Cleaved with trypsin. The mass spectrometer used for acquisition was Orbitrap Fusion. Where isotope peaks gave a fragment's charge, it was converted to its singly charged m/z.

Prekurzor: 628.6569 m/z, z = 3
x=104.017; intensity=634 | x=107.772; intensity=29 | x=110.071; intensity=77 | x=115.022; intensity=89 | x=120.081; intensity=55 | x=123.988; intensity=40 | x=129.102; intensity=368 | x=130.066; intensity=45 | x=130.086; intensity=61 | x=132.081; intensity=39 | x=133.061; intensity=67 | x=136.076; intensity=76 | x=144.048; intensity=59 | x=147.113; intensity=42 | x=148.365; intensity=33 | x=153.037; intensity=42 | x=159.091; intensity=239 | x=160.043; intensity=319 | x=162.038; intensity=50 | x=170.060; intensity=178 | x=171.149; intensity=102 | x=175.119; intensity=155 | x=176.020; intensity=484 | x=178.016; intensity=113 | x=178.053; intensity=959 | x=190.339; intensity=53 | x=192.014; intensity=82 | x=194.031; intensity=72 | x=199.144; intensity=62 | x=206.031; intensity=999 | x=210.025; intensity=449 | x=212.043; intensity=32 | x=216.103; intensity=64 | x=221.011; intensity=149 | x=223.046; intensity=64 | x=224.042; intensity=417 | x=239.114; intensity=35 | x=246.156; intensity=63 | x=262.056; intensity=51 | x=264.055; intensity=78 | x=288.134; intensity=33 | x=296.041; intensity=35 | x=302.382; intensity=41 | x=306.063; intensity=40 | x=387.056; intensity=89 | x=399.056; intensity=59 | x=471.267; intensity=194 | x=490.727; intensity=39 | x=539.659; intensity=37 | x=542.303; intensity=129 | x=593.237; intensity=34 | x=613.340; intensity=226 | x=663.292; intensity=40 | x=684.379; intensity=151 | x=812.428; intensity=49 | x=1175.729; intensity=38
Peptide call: VVDNTVQGSATQAAAPAQR
Reliability: fairly confident, 90%
Modifications: none
Molecular formula: C77H130N26O29
Calculated mass: 1882.9497 Da
Precursor mass error: -0.4 ppm
Observed mass: 1882.949 Da
Stretches of unproven order: D3-T11, P16-Q18
Matched peaks: 171.149 = a2+; 175.119 = y1+; 199.144 = b2+; 471.267 = y4+; 542.303 = y5+; 613.340 = y6+; 684.379 = y7+; 812.428 = y8+